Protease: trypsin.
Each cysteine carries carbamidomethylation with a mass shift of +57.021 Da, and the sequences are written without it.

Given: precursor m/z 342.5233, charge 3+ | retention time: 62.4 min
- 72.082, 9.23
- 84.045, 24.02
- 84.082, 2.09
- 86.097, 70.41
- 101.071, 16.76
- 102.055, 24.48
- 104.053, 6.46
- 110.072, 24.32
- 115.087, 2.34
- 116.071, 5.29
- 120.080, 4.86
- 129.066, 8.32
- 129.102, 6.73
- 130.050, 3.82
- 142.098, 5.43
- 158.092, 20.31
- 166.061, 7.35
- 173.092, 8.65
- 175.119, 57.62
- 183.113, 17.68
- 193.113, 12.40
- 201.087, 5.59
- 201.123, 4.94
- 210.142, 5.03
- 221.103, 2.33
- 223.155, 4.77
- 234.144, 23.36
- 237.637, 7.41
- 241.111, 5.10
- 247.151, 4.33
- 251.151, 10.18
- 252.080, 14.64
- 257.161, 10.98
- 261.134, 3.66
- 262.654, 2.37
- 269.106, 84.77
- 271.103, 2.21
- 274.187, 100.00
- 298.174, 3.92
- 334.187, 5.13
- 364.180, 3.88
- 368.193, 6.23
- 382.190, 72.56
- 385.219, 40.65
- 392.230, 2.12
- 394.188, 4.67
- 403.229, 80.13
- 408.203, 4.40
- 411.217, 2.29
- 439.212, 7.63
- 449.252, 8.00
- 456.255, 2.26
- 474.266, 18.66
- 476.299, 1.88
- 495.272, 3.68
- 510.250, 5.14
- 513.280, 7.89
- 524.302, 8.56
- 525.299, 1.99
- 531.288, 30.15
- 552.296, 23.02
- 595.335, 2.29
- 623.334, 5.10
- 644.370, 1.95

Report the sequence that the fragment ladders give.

In neutral form, the 3+ precursor at m/z 342.5233 has a mass of 1024.548 Da.

The y series goes from the C-terminus, and its starting value is water plus a proton (19.018):
y1 175.119: +156.101 = R
y2 274.187: +99.068 = V
y3 403.229: +129.042 = E
y4 474.266: +71.037 = A
y5 531.288: +57.022 = G
y6 644.370: +113.082 = L/I
Going from the last y ion to the whole peptide (MH+): 381.19 = a gap, left open

b ladder from the N-terminus, baseline proton = 1.007:
b2 269.106: +268.099 = maybe H + M; order not shown
b3 382.190: +113.084 = L/I
b4 495.272: +113.082 = L/I
b5 552.296: +57.024 = G
b6 623.334: +71.038 = A
MH+ less water exceeds the last b ion by 384.21, corresponding to a gap, left open

What the steps support is <gap 268.099>LLGAEVR; they leave the rest open. L stands for leucine or isoleucine, which have the same mass.

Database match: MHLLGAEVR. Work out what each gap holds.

Gap 268.099 -> MH (268.099)
Whole peptide: calculated 1024.549 Da, measured 1024.548.

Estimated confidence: 0.99
Identified fragments:
imm V	72.082
imm E-H2O	84.045
imm L/I	86.097
int. GA-CO	101.071
imm E	102.055
imm M	104.053
imm H	110.072
int. GA	129.066
y1-NH3	158.092
int. AE-CO	173.092
y1	175.119
y3-H2O++	193.113
int. AE	201.087
int. HL-CO	223.155
y4++	237.637
a2	241.111
int. HL	251.151
y2-NH3	257.161
b2	269.106
y2	274.187
b3-H2O	364.180
b3	382.190
y3-H2O	385.219
y3	403.229
y4-H2O	456.255
y4	474.266
b4	495.272
y5-H2O	513.280
a5	524.302
y5	531.288
b5	552.296
a6	595.335
b6	623.334
y6	644.370